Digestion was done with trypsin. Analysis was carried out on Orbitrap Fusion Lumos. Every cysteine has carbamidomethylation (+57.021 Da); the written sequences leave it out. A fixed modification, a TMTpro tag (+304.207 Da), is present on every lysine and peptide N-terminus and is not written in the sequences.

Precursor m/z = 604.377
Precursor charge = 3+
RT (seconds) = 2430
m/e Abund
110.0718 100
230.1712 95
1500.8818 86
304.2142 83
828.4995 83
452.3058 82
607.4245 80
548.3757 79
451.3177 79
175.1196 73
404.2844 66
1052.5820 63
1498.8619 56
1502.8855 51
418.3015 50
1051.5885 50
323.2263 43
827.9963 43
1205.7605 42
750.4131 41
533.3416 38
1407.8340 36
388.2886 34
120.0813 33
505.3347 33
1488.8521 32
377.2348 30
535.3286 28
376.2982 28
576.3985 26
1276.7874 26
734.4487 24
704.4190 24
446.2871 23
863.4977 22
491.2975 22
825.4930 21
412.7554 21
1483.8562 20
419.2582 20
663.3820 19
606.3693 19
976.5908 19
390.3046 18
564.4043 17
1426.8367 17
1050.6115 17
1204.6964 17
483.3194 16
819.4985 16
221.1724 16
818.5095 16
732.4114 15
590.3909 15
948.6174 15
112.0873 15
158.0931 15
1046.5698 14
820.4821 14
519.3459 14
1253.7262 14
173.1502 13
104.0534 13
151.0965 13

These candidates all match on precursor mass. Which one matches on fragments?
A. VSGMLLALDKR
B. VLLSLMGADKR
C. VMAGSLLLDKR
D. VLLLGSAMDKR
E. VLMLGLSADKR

Result: C, VMAGSLLLDKR. Totals of matched b and y ions: 8 for A, 7 for B, 16 for C, 7 for D and 9 for E.

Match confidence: 99%
Peaks accounted for:
104.05: immonium M
112.09: immonium R-NH3
158.09: y1-NH3
175.12: y1
304.21: y2^2
404.28: b1
535.33: b2
590.39: y2-NH3
606.37: b3
607.42: y2
663.38: b4
704.42: y10^2
732.41: b5-H2O
750.41: b5
818.51: y4-NH3
863.50: b6
948.62: y5
976.59: b7
1204.70: b9
1205.76: y8
1276.79: y9
1407.83: y10